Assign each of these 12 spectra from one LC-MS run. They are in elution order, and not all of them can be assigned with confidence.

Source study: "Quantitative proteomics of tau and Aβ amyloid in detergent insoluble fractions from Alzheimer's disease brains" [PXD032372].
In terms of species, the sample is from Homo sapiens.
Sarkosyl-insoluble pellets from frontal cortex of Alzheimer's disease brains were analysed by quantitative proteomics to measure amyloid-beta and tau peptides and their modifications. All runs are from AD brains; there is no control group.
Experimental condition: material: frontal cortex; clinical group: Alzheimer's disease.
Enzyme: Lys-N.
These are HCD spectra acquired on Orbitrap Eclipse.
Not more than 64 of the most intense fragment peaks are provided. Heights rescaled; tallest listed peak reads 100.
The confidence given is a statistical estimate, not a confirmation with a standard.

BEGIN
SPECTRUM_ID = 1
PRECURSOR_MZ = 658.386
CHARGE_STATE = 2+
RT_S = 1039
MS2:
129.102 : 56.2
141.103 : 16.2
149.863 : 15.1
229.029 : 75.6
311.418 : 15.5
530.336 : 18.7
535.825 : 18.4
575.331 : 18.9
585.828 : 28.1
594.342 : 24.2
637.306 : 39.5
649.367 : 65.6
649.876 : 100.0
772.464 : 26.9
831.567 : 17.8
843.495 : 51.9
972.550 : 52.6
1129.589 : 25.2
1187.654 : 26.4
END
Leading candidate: KSKEAEIKRIN (99%)
Intensity explained: 50%
Interpreted peaks: 530.336 = y4, 772.464 = y6, 843.495 = y7, 972.550 = y8, 1187.654 = y10, 594.342 = y10++, 535.825 = b9++, 585.828 = y10-NH3++, 649.876 = parent-NH3++

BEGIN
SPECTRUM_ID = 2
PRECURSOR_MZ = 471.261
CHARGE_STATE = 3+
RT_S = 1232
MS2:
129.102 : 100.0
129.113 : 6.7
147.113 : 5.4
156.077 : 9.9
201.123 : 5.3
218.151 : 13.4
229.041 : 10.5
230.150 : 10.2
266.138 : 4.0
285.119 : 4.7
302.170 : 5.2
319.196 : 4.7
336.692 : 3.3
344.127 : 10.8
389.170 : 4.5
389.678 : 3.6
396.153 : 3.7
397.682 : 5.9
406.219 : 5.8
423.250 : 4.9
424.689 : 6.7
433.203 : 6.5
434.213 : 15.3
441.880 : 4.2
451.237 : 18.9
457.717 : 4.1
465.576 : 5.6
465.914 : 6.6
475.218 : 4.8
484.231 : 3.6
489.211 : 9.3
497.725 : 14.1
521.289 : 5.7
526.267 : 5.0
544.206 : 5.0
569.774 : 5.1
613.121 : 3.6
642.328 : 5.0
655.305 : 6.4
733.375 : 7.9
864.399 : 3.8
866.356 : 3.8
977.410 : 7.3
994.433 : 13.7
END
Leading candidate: KKQIMKEIQEH (95%)
Intensity explained: 33%
Protein's organism: Homo sapiens
Interpreted peaks: 156.077 = y1, 285.119 = y2, 526.267 = y4, 655.305 = y5, 129.102 = b2++, 396.153 = y3-NH3

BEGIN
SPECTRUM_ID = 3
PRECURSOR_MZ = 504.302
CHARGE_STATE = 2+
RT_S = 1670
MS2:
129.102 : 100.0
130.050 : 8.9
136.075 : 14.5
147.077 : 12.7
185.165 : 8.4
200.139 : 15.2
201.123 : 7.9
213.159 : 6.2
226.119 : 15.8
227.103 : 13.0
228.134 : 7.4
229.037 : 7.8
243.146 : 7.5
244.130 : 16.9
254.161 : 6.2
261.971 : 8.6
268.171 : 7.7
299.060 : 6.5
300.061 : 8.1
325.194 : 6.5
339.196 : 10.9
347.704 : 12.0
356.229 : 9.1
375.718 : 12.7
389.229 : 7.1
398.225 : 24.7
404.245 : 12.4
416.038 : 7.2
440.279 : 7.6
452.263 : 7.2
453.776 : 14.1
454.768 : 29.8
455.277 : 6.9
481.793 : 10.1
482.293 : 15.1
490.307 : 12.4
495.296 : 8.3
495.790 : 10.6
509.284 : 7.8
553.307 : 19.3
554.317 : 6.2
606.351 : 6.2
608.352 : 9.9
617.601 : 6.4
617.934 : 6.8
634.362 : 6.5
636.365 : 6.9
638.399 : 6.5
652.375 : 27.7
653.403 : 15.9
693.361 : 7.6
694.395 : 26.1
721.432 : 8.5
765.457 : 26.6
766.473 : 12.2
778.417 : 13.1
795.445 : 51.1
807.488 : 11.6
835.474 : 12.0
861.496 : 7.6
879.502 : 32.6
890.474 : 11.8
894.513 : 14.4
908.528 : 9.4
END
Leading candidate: KNIPLAHSK (85%); else NKLVSYRK (10%)
Different peptides fit this precursor.
Intensity explained: 30%
Protein's organism: Homo sapiens
Interpreted peaks, taking the likeliest candidate: 652.375 = y6, 765.457 = y7, 879.502 = y8, 243.146 = b2, 356.229 = b3, 861.496 = b8, 129.102 = y1-H2O, 634.362 = y6-H2O, 226.119 = b2-NH3, 339.196 = b3-NH3, 495.296 = parent-H2O++, 495.790 = parent-NH3++

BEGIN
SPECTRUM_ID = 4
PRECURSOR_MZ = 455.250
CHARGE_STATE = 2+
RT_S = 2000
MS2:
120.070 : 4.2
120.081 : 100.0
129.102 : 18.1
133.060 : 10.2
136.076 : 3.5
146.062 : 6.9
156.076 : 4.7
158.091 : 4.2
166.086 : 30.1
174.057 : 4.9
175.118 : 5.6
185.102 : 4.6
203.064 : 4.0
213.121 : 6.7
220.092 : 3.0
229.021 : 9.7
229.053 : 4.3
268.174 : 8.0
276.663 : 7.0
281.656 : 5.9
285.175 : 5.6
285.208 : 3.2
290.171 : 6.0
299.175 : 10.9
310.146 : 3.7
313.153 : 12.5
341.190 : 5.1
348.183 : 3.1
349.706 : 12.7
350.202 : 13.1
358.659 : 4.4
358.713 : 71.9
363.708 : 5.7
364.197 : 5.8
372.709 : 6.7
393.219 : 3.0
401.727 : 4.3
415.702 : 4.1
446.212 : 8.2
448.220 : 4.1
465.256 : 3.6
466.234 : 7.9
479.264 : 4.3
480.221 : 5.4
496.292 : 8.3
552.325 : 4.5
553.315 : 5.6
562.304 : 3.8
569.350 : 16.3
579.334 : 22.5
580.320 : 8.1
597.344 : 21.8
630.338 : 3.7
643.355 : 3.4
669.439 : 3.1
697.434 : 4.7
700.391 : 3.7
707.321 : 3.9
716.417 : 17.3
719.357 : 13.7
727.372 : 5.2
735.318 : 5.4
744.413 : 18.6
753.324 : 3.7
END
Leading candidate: KRPNTFF (75%)
Interpreted peaks: 166.086 = y1, 313.153 = y2, 496.292 = b4, 597.344 = b5, 299.175 = b5++, 744.413 = b6, 372.709 = b6++, 268.174 = b2-NH3, 479.264 = b4-NH3, 579.334 = b5-H2O, 580.320 = b5-NH3, 290.171 = b5-H2O++, 363.708 = b6-H2O++, 364.197 = b6-NH3++, 569.350 = a5, 716.417 = a6, 120.081 = imm F

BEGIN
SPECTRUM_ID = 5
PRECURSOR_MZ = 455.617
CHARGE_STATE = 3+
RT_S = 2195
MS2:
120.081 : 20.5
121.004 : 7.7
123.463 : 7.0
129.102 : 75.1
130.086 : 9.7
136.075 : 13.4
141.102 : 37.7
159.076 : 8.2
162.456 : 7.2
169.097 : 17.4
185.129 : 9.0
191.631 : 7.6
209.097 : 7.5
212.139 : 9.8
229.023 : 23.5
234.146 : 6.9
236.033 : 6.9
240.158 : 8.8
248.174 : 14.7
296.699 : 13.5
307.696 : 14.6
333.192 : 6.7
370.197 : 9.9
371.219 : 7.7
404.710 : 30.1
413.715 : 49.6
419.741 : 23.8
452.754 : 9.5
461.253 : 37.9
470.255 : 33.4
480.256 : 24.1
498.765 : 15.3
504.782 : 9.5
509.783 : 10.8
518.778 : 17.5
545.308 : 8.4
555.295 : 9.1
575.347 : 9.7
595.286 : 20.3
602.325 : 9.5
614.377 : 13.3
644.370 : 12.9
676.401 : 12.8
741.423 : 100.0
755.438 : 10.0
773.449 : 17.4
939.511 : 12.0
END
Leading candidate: KRLPPPTISLRS (90%)
Intensity explained: 9%
Protein's organism: Homo sapiens
Interpreted peaks: 575.347 = y5, 676.401 = y6, 773.449 = y7, 248.174 = b4++, 296.699 = b5++, 755.438 = y7-H2O

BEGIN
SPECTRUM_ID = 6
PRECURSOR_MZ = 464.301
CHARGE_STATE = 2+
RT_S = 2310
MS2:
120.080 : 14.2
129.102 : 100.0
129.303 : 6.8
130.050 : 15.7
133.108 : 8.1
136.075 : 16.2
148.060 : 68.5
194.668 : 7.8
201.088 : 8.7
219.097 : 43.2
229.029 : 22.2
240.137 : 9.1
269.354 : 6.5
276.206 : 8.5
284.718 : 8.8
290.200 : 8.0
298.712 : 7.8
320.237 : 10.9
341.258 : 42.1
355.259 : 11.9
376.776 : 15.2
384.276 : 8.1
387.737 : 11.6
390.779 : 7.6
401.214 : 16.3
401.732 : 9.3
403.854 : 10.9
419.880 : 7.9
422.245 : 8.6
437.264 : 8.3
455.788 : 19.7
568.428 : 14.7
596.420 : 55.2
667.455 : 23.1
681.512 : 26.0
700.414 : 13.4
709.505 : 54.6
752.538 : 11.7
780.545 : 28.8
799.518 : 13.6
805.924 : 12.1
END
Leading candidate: KVRLVIAE (55%); else KRVVLLAE (35%)
Different peptides fit this precursor.
Interpreted peaks, taking the likeliest candidate: 148.060 = y1, 219.097 = y2, 799.518 = y7, 384.276 = b3, 596.420 = b5, 298.712 = b5++, 709.505 = b6, 355.259 = b6++, 780.545 = b7, 390.779 = b7++, 130.050 = y1-H2O, 201.088 = y2-H2O, 290.200 = b5-NH3++, 568.428 = a5, 681.512 = a6, 455.788 = parent-NH3++

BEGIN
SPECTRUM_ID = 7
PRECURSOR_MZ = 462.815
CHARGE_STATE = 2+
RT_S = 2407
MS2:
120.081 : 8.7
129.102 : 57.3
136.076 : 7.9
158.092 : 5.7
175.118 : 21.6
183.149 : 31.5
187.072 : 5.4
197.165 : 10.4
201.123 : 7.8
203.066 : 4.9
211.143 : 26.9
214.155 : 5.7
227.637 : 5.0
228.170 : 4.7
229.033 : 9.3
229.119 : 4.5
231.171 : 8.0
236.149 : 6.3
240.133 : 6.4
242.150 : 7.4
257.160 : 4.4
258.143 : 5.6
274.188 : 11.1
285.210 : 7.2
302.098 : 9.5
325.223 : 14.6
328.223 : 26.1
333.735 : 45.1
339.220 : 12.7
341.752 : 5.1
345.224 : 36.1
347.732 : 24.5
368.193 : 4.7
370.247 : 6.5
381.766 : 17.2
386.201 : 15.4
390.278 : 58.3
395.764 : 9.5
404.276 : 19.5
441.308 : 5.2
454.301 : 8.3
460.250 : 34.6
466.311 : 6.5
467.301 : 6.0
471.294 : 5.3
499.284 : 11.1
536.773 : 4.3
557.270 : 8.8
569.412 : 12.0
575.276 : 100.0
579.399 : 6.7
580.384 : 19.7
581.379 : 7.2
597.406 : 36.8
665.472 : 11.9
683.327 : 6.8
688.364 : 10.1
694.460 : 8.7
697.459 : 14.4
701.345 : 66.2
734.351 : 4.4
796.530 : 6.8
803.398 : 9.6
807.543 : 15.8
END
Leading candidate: KVKQLPLV (95%)
Intensity explained: 28%
Protein's organism: Homo sapiens
Interpreted peaks: 231.171 = y2, 328.223 = y3, 441.308 = y4, 697.459 = y6, 796.530 = y7, 228.170 = b2, 597.406 = b5, 694.460 = b6, 347.732 = b6++, 807.543 = b7, 404.276 = b7++, 211.143 = b2-NH3, 466.311 = b4-H2O, 467.301 = b4-NH3, 579.399 = b5-H2O, 580.384 = b5-NH3, 339.220 = b6-NH3++, 395.764 = b7-NH3++, 569.412 = a5, 454.301 = parent-NH3++, 370.247 = int(KQL)
Likely also present: KEQISDIDDAVR, charge 3, m/z 463.57; its peaks: 175.118 = y1, 258.143 = b2, 274.188 = y2, 345.224 = y3, 386.201 = b3, 460.250 = y4, 499.284 = b4, 575.276 = y5, 688.364 = y6, 701.345 = b6

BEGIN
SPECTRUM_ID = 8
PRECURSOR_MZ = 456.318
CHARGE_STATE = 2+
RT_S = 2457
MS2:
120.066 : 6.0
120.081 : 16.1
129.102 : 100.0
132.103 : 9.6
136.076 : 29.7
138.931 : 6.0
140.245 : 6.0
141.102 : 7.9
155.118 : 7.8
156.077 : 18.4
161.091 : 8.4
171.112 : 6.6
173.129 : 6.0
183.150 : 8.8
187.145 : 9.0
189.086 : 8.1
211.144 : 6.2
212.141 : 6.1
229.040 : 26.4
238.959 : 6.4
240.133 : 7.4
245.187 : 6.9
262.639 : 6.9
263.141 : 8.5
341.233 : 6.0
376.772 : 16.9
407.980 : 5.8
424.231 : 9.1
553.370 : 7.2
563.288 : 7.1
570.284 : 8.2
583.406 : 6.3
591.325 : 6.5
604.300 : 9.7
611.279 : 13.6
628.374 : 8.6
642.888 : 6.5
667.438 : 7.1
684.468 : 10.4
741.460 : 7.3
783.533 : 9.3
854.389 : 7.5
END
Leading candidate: KVTLKPIL (55%); else KVTKPLLL (15%); else KKVPTIIL (10%); else KVLLAAALI (5%)
Different peptides fit this precursor.
Interpreted peaks, taking the likeliest candidate: 132.103 = y1, 245.187 = y2, 583.406 = y5, 684.468 = y6, 783.533 = y7, 667.438 = b6, 211.144 = b2-NH3, 553.370 = b5-NH3

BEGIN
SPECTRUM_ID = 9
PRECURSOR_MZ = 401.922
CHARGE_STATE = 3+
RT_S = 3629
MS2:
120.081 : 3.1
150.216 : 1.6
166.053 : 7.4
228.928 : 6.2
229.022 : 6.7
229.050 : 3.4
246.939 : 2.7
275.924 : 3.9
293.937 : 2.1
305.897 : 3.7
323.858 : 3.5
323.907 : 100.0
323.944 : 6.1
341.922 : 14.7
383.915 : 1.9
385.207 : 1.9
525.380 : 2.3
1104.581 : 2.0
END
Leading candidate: no peptide assigned

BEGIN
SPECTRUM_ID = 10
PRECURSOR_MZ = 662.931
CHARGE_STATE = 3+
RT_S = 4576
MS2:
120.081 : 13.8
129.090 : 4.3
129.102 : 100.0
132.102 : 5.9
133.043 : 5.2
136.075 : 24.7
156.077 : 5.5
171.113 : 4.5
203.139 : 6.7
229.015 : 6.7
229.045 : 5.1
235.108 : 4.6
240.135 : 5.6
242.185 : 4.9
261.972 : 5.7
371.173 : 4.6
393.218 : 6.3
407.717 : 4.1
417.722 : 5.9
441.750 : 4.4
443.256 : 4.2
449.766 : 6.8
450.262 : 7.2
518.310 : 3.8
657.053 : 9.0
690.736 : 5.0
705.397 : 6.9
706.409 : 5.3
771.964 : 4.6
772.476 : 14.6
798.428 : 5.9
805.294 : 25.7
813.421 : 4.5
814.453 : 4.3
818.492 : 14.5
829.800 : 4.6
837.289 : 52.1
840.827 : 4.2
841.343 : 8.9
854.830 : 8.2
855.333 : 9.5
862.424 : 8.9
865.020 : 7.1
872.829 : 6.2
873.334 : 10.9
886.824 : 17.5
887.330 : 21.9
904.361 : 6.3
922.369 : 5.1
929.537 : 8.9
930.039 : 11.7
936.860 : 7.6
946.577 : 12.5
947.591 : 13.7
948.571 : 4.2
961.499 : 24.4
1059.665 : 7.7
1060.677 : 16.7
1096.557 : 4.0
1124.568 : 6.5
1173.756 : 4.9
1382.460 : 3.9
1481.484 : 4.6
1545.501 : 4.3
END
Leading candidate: no reliable match

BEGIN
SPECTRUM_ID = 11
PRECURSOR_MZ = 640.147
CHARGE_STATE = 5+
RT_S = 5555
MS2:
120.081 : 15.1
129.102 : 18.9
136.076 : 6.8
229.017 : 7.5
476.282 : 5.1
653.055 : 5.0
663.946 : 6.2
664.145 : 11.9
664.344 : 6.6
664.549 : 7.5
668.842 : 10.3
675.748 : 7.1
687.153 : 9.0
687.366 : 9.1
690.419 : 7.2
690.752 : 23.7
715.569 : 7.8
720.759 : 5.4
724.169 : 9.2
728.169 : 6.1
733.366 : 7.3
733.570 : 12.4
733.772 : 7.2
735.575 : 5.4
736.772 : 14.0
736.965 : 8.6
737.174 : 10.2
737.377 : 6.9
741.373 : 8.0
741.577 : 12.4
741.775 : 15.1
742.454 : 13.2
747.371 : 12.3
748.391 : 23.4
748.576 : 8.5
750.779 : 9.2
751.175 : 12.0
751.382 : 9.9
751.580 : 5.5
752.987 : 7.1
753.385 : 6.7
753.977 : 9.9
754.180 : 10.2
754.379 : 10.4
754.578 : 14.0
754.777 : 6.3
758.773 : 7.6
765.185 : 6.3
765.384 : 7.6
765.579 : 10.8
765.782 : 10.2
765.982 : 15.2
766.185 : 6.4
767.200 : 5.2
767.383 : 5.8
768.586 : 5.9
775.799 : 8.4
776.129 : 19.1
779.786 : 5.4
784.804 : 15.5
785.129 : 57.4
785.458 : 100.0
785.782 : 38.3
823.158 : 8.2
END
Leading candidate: no peptide assigned

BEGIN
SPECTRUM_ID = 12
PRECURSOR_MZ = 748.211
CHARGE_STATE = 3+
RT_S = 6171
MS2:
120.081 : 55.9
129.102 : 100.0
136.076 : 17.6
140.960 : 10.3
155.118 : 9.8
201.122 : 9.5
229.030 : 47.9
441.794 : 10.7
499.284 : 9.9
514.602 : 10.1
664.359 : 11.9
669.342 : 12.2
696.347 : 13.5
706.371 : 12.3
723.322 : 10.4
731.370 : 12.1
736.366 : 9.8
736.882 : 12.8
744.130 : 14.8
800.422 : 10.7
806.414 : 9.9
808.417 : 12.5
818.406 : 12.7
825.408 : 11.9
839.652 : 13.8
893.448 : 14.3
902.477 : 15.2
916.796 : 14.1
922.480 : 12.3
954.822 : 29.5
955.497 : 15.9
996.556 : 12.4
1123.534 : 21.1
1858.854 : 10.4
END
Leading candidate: no confident match